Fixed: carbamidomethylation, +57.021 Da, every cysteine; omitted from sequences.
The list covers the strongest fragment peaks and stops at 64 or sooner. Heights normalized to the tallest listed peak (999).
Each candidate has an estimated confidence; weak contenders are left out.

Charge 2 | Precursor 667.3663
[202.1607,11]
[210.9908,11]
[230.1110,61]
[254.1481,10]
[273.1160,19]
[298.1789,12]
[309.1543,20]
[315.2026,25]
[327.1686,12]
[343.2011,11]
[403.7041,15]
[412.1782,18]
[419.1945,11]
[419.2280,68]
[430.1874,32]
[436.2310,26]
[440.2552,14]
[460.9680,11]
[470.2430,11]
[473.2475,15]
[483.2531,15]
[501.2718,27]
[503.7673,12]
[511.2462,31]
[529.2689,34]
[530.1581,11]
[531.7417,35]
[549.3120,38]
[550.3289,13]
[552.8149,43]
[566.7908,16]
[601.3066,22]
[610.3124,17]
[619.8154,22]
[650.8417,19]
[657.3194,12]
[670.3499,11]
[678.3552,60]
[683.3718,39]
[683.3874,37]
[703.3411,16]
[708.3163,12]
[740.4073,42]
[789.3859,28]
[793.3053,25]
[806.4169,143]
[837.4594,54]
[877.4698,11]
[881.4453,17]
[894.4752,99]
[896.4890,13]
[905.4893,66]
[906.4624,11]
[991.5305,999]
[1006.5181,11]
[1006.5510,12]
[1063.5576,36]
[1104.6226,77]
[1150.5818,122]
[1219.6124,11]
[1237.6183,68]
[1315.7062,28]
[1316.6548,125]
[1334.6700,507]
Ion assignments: y4 (473.2475); y6 (683.3874); y7 (740.4073); y8 (837.4594); y8^2 (419.2280); y9 (894.4752); y10 (991.5305); y11 (1104.6226); y11^2 (552.8149); b3 (230.1110); b4 (343.2011); b5 (440.2552); y9-NH3 (877.4698); a4 (315.2026); int PLS (298.1789); int PGPG (309.1543)
Call: TGALPGPGPLSNPR
Match confidence: 99%
Chemical formula: C58H96N18O18 | Share of listed intensity explained: 46% | Bonds covered: 7 of 13 | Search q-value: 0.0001 | Taxon: Homo sapiens | Observed mass: 1332.718 Da | Order not fixed by the main ion series: T1-A3, P9-L10, S11-R14

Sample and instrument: Material from Homo sapiens was analysed. Conditions of this sample: strain: FreeStyle 293-F; material: cells; treatment: vehicle (DMSO); time: 10 min. The digest was prepared with trypsin.